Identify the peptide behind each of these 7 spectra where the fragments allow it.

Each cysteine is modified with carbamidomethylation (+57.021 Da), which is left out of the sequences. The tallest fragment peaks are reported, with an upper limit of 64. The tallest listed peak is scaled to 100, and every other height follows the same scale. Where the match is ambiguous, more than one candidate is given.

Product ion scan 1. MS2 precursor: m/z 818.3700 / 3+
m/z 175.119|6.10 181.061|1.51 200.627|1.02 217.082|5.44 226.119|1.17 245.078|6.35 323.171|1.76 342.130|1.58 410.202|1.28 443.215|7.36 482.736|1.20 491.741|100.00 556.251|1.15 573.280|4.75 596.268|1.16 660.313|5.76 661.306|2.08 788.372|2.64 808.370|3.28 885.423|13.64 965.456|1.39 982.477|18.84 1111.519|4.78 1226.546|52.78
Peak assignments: 175.119: y1, 573.280: y4, 660.313: y5, 788.372: y6, 885.423: y7, 443.215: y7 2+, 982.477: y8, 491.741: y8 2+, 1111.519: y9, 1226.546: y10, 965.456: y8-NH3, 482.736: y8-H2O 2+, 217.082: internal SQ[+0.9840], 226.119: internal PQ, 245.078: internal DE, 323.171: internal PPQ, 342.130: internal DEP, 410.202: internal PPQS
Assignment: GSQ[+0.9840]ARHFWQQDEPPQSPWDR (25%); or GSQARHFWQQ[+0.9840]DEPPQSPWDR (25%); or GSQARHFWQ[+0.9840]QDEPPQSPWDR (25%); or GSQARHFWQQDEPPQSPWDR via the M+1 peak (10%)
Protein match: Apolipoprotein A-I (APOA1, P02647)
Neutral mass: 2452.088 Da

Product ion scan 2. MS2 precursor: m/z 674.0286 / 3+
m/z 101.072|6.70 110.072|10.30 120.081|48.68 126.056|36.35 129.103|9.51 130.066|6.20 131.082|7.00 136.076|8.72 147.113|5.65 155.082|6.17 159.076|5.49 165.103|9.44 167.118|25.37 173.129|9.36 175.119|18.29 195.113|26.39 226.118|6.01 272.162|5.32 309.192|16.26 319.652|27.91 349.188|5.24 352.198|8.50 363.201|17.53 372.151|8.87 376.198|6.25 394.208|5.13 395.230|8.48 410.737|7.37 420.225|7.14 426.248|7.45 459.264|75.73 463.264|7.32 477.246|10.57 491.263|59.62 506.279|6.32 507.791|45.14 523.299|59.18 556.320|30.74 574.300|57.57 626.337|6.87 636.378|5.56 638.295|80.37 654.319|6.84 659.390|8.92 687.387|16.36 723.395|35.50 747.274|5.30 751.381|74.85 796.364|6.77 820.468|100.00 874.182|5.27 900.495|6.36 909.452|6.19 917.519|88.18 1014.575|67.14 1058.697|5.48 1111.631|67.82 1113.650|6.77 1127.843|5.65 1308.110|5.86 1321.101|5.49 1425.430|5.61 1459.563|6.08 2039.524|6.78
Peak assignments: 175.119: y1, 426.248: y4, 523.299: y5, 636.378: y6, 820.468: y8, 410.737: y8 2+, 917.519: y9, 459.264: y9 2+, 1014.575: y10, 507.791: y10 2+, 1111.631: y11, 556.320: y11 2+, 159.076: b2, 796.364: b9, 909.452: b10, 352.198: y3-NH3, 900.495: y9-NH3, 131.082: a2, 155.082: internal PG, 167.118: internal PP-CO, 195.113: internal PP, 226.118: internal PAG, 349.188: internal PGPP, 363.201: internal APPP, 394.208: internal PPAGA, 395.230: internal PPSL, 420.225: internal PPPAG, 491.263: internal PPPAGA
Assignment: SAPPPAGAM[+15.9949]IPPPPSLPGPPR (99%)
Modified residues: oxidation on M9
Share of listed intensity explained: 57%
Protein match: U1 small nuclear ribonucleoprotein C (SNRPC, P09234)
Neutral mass: 2019.064 Da
Residues the ladder does not order: S1-A2, P3-M9, P14-S15, G18-P20

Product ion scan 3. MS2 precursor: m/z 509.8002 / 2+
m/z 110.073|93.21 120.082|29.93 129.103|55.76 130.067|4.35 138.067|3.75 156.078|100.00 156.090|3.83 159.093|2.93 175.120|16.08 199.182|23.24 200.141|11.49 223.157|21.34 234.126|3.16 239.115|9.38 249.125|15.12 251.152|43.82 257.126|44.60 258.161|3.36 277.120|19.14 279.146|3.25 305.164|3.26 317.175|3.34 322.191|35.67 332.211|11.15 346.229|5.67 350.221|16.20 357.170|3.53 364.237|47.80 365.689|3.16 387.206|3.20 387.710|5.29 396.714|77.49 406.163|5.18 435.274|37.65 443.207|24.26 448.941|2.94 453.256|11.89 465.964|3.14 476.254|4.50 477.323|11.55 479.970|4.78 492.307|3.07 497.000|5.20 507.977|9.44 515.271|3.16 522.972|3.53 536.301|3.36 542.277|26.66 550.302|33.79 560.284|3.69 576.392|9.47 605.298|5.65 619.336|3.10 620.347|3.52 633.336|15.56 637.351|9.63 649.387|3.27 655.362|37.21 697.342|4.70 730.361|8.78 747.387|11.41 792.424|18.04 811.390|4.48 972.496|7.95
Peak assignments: 156.078: y1, 257.126: y2, 443.207: y3, 542.277: y4, 655.362: y5, 792.424: y6, 396.714: y6 2+, 453.256: y7 2+, 364.237: b3, 477.323: b4, 576.392: b5, 138.067: y1-H2O, 239.115: y2-H2O, 637.351: y5-H2O, 387.710: y6-H2O 2+, 346.229: b3-H2O, 199.182: a2, 223.157: internal LH-CO, 251.152: internal LH, 350.221: internal HLV, 387.206: internal VWT, 536.301: internal HLVW, 110.073: imm(H), 159.093: imm(W)
Assignment: LLHLVWTH (99%)
Modified residues: none
Share of listed intensity explained: 61%
Protein match: Ubiquitin carboxyl-terminal hydrolase 22 (USP22, Q9UPT9)
Neutral mass: 1017.586 Da
Residues the ladder does not order: none

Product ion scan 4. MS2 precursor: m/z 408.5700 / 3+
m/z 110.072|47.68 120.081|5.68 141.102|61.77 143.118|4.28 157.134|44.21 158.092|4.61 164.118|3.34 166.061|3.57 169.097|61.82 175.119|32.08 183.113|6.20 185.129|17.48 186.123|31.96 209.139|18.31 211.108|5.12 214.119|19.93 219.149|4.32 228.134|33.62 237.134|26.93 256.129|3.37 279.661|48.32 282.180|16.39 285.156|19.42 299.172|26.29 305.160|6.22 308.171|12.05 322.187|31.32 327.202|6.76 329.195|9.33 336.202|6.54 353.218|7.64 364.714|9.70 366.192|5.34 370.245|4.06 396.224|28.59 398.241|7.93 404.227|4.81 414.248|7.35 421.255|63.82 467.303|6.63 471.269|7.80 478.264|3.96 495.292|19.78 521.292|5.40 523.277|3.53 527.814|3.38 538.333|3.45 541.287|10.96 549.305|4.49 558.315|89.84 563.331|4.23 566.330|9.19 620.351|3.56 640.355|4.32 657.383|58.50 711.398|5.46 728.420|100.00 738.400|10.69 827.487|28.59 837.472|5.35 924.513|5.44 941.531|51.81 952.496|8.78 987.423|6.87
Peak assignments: 175.119: y1, 322.187: y2, 421.255: y3, 558.315: y4, 279.661: y4 2+, 657.383: y5, 329.195: y5 2+, 728.420: y6, 364.714: y6 2+, 827.487: y7, 414.248: y7 2+, 941.531: y8, 471.269: y8 2+, 527.814: y9 2+, 563.331: y10 2+, 169.097: b2, 282.180: b3, 396.224: b4, 495.292: b5, 566.330: b6, 158.092: y1-NH3, 305.160: y2-NH3, 404.227: y3-NH3, 541.287: y4-NH3, 640.355: y5-NH3, 711.398: y6-NH3, 924.513: y8-NH3, 478.264: b5-NH3, 549.305: b6-NH3, 141.102: a2, 538.333: a6, 157.134: internal AI-CO, 185.129: internal AI, 186.123: internal NV-CO, 209.139: internal VH-CO, 214.119: internal NV, 228.134: internal IN, 237.134: internal VH, 285.156: internal NVA, 299.172: internal AIN, 308.171: internal AVH, 327.202: internal INV, 336.202: internal VHV, 398.241: internal AINV, 110.072: imm(H), 120.081: imm(F)
Assignment: PAINVAVHVFR via the M+1 peak (90%)
Modified residues: none
Share of listed intensity explained: 92%
Protein match: Transthyretin (TTR, P02766)
Neutral mass: 1222.688 Da (M+1 peak)
Residues the ladder does not order: none

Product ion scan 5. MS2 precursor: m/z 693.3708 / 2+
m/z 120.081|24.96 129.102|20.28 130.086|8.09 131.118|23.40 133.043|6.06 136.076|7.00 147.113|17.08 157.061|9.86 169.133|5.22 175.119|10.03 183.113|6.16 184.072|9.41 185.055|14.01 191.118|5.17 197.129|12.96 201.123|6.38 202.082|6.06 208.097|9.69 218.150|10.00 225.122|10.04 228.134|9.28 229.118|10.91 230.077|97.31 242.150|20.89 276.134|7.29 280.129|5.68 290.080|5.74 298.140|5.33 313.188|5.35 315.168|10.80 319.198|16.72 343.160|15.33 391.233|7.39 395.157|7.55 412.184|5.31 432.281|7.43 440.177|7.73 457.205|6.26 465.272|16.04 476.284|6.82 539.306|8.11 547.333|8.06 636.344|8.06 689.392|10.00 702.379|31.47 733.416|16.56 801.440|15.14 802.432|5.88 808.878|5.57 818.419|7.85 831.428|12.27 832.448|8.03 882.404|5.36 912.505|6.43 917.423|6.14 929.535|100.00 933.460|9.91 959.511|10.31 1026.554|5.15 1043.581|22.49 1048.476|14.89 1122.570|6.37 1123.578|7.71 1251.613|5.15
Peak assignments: 147.113: y1, 391.233: y3, 547.333: y4, 733.416: y5, 929.535: y7, 465.272: y7 2+, 1043.581: y8, 636.344: y10 2+, 230.077: b2, 343.160: b3, 457.205: b4, 129.102: y1-H2O, 130.086: y1-NH3, 912.505: y7-NH3, 1026.554: y8-NH3, 440.177: b4-NH3, 202.082: a2, 315.168: a3, 169.133: internal PV-CO, 197.129: internal PV, 201.123: internal N[+0.9840]L-CO, 228.134: internal LN, 229.118: internal N[+0.9840]L, 539.306: internal PVWR, 120.081: imm(F)
Assignment: NN[+0.9840]LNPVWRPFK (75%); or N[+0.9840]NLNPVWRPFK (20%)
Positional isomers that this scan does not fully resolve.
Protein match: Copine-3 (CPNE3, O75131)
Neutral mass: 1384.727 Da

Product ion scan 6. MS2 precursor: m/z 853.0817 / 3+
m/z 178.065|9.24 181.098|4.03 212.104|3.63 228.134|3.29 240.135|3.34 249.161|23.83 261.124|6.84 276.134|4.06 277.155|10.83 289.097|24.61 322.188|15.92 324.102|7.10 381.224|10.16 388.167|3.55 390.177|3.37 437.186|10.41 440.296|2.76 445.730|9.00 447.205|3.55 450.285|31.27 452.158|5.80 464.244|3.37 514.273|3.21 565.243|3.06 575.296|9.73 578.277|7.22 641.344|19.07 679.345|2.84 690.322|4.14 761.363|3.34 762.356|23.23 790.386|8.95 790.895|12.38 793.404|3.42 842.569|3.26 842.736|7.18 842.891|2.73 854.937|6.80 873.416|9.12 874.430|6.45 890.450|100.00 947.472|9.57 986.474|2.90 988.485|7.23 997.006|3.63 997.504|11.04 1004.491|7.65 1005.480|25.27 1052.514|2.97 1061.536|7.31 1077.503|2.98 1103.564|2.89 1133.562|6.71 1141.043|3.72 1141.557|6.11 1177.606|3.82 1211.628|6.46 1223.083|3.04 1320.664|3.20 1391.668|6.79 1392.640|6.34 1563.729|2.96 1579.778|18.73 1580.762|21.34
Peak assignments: 450.285: y3, 679.345: y5, 793.404: y6, 890.450: y7, 445.730: y7 2+, 1005.480: y8, 1133.562: y9, 1579.778: y12, 790.386: y12 2+, 947.472: y15 2+, 997.006: y16 2+, 1141.043: y18 2+, 277.155: b2, 437.186: b3, 565.243: b4, 873.416: y7-NH3, 988.485: y16-NH3 2+, 1052.514: y17-NH3 2+, 249.161: a2, 212.104: internal PN, 228.134: internal QV, 261.124: internal PY, 289.097: internal CQ, 324.102: internal YC, 388.167: internal CQV, 447.205: internal PYW, 452.158: internal YCQ, 575.296: internal KPYW, 690.322: internal PYWKD, 790.895: y12 2+ iso1
Assignment: IYCQVGEKPYWKDPNNDFRK (99%)
Modified residues: only the fixed ones
Share of listed intensity explained: 62%
Protein match: Thioredoxin domain-containing protein 17 (TXNDC17, Q9BRA2)
Neutral mass: 2556.223 Da
Residues the ladder does not order: I1-Y2, G6-K8, P9-W11, N16-D17, F18-K20

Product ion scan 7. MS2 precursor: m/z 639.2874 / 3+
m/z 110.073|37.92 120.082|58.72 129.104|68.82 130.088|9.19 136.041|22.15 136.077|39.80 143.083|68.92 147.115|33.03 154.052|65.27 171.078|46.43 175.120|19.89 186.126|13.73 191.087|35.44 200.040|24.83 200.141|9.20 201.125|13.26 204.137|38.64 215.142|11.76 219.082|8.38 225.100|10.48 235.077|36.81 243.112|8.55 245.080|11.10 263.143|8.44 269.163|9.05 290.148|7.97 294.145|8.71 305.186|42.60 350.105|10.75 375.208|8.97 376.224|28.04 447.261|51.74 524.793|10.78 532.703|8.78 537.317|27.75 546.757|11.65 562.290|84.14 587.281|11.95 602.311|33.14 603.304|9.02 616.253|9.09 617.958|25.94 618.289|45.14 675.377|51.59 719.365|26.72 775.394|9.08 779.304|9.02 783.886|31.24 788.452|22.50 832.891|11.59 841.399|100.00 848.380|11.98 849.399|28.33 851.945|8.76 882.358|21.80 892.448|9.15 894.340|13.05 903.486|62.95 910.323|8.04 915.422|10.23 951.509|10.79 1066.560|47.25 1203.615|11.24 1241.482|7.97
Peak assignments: 147.115: y1, 204.137: y2, 305.186: y3, 376.224: y4, 447.261: y5, 562.290: y6, 675.377: y7, 788.452: y8, 903.486: y9, 1066.560: y10, 1203.615: y11, 602.311: y11 2+, 719.365: y13 2+, 783.886: y14 2+, 841.399: y15 2+, 235.077: b2, 350.105: b3, 1241.482: b10, 129.104: y1-H2O, 130.088: y1-NH3, 186.126: y2-H2O, 832.891: y15-NH3 2+, 171.078: b2-CH4SO, 617.958: precursor-CH4SO 3+, 143.083: internal AA, 225.100: internal SH, 245.080: internal DE, 110.073: imm(H), 120.082: imm(F), 136.077: imm(Y), 618.289: precursor-CH4SO 3+ iso1
Assignment: SM[+15.9949]DEFSHYDLLDAATGK (99%)
Modified residues: oxidation on M2
Share of listed intensity explained: 70%
Protein match: Lysyl oxidase homolog 1 (LOXL1, Q08397)
Neutral mass: 1914.840 Da
Residues the ladder does not order: S1-M2, F5-S6

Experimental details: Source organism: Homo sapiens. Fragmentation was done with HCD.